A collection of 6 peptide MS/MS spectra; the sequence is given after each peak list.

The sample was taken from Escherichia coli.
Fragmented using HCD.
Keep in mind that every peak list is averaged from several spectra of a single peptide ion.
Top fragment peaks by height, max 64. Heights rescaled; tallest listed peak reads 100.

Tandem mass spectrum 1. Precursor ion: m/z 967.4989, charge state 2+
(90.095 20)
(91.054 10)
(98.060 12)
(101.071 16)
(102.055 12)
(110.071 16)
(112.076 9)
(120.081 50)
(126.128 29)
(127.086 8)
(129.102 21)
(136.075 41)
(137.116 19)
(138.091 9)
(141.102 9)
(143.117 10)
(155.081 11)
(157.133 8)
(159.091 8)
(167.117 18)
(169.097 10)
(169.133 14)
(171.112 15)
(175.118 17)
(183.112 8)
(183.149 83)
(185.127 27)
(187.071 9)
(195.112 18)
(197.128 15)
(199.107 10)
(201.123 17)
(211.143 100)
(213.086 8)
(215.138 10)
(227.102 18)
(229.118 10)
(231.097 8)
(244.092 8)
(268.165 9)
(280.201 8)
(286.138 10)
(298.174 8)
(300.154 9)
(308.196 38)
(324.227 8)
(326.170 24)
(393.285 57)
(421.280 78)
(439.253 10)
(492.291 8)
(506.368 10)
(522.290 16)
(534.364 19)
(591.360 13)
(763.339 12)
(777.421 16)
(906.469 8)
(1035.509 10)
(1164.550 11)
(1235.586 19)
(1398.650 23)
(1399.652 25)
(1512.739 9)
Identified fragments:
102.055,imm. E
120.081,imm. F
136.075,imm. Y
175.118,y1
185.127,a2
195.112,b2-18
268.165,int(GPL)
286.138,int(GEV)
324.227,int(PLL)
492.291,y4
591.360,y5
777.421,y7
906.469,y8
1035.509,y9
1164.550,y10
1235.586,y11
1398.650,y12
1399.652,y12 13C
Suggested sequence: (ac)-LGPLLYAEEEGEVFLGR [0.99]
Protein's organism: Escherichia coli
Residues the ladder does not order: L1-L5, G11-E12, F14-G16

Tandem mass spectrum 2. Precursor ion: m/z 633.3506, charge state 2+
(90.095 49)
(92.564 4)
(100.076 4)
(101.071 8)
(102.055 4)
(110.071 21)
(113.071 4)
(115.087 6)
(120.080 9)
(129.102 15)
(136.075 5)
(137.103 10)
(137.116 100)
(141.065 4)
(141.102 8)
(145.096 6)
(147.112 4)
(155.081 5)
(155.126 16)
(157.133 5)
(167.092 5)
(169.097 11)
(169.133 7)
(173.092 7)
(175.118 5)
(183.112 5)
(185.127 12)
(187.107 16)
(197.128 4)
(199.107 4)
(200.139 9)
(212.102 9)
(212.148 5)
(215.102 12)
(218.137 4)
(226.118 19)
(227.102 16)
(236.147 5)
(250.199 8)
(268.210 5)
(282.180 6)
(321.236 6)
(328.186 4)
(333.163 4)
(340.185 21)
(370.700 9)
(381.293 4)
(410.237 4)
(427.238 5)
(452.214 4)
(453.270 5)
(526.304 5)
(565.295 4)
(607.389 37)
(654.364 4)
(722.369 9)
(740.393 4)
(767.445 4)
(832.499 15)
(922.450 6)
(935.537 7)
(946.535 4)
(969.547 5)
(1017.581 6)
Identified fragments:
101.071,imm. Q
137.116,y1-18
145.096,a2
155.081,b2-18
155.126,y1
173.092,b2
212.102,b3-18
212.148,y2
427.238,y4
526.304,y5
654.364,y6
740.393,b8
767.445,y7
935.537,y9
Suggested sequence: ATGTPAIQVNTGK(+8) [0.90]
Protein's organism: Escherichia coli
Residues the ladder does not order: A1-T2, G3-T4, P5-A6, N10-T11

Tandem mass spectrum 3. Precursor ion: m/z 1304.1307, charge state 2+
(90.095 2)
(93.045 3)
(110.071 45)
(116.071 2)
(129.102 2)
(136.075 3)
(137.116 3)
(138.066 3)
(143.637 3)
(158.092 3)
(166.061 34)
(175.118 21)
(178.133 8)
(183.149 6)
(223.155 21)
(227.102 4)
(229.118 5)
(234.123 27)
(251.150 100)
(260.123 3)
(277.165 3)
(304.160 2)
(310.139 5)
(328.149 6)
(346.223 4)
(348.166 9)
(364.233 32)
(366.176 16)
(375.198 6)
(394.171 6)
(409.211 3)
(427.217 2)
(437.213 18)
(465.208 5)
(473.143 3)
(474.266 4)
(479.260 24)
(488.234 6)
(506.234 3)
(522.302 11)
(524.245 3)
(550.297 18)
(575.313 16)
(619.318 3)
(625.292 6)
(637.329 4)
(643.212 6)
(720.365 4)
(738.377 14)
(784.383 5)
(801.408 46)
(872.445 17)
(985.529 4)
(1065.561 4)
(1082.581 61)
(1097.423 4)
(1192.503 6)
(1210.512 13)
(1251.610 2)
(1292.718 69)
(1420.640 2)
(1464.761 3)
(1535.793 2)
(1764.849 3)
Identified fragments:
110.071,imm. H
158.092,y1-17
175.118,y1
223.155,a2
227.102,int(PE)
229.118,int(LD)
251.150,b2
304.160,y2
310.139,int(PET-18)
328.149,int(PET)
346.223,b3-18
364.233,b3
366.176,int(HLD)
375.198,y3
427.217,int(PETV)
437.213,int(HLDA)
474.266,y4
479.260,b4
522.302,a5
550.297,b5
575.313,y5
619.318,b6-18
637.329,b6
784.383,y7-17
801.408,y7
872.445,y8
985.529,y9
1065.561,y10-17
1082.581,y10
1292.718,y12
1464.761,y14
1535.793,y15
1764.849,y17-18
Suggested sequence: IHLDASM(cam)SC(cam)AGDPIPLAPETVAER [0.98]
Protein's organism: Escherichia coli
Residues the ladder does not order: I1-H2, M7-C9, G11-D12, P13-I14, P18-E19

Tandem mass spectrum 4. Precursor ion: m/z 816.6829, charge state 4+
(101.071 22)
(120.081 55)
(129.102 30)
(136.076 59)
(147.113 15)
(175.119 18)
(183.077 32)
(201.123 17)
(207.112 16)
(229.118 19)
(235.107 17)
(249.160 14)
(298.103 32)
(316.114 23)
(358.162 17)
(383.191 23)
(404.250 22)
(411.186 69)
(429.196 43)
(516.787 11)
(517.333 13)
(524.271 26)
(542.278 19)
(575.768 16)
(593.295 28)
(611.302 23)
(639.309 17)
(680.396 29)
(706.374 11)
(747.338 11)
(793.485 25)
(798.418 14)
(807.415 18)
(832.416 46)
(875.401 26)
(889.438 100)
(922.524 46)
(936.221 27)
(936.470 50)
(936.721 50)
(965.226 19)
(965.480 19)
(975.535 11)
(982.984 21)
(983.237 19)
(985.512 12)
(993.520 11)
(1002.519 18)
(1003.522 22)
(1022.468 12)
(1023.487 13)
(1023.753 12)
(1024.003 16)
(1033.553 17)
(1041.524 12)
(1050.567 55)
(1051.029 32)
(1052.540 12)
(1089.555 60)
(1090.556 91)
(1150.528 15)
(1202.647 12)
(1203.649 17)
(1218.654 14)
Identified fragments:
101.071,imm. Q
120.081,imm. F
129.102,y1-18
136.076,imm. Y
147.113,y1
404.250,y4
516.787,y9-18(2+)
517.333,y5
542.278,b4
680.396,y6
793.485,y7
922.524,y8
1033.553,y9-17
1050.567,y9
1051.029,b17(2+)
Suggested sequence: LQHYY(carb)QFQVVIKPSPDNIQELYLGSLK [0.90]
Protein's organism: Escherichia coli
Residues the ladder does not order: L1-Y4, Y5-N17, G24-L26

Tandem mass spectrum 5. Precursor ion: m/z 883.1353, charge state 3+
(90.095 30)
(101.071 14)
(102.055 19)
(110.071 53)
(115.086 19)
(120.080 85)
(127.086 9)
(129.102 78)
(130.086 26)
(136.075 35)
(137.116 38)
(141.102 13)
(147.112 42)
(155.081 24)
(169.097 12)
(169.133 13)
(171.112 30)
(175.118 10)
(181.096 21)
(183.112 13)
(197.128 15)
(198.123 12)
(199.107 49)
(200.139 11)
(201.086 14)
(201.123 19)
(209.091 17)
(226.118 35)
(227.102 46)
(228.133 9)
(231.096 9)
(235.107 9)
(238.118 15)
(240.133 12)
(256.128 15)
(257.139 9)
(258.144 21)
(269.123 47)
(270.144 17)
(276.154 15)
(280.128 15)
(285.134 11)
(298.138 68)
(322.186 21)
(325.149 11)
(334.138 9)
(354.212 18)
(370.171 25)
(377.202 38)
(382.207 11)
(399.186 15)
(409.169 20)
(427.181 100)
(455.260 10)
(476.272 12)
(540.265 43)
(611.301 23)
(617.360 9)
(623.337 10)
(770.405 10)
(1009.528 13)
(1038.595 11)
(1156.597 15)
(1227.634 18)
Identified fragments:
102.055,imm. E
120.080,imm. F
129.102,y1-18
130.086,y1-17
147.112,y1
228.133,a2
238.118,b2-18
256.128,b2
258.144,y2-18
269.123,int(PGN)
276.154,y2
334.138,int(ADF)
377.202,y3
382.207,int(PGNI)
476.272,y4
623.337,y5
770.405,y6
Suggested sequence: T(cam)PGNIAAIRPMKDGVIADFFVTEK [0.90]
Protein's organism: Escherichia coli
Residues the ladder does not order: T1-P2, G3-D18

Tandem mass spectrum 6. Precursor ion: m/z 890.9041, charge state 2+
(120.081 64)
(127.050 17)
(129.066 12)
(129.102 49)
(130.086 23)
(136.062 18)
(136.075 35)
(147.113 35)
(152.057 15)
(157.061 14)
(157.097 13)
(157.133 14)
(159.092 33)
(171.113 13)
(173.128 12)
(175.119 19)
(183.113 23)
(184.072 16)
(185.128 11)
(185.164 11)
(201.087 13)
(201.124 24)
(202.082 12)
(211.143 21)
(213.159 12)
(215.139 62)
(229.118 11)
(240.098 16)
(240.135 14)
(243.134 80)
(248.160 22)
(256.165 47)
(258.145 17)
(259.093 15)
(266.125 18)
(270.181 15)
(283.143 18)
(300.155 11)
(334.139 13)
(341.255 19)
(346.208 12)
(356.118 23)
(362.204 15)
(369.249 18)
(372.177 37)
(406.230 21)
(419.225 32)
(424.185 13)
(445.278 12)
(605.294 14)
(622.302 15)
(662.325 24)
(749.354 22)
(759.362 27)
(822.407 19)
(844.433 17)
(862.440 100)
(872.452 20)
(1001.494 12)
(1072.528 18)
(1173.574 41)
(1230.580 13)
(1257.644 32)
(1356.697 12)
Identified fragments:
129.102,y1-18
130.086,y1-17
147.113,y1
215.139,a2
243.134,b2
372.177,b3
662.325,y5-17
1230.580,b10
Suggested sequence: LEEVT(ph)AELHQMC(cam)LK [0.90]
Protein's organism: Escherichia coli
Residues the ladder does not order: L1-E2, V4-Q10, M11-L13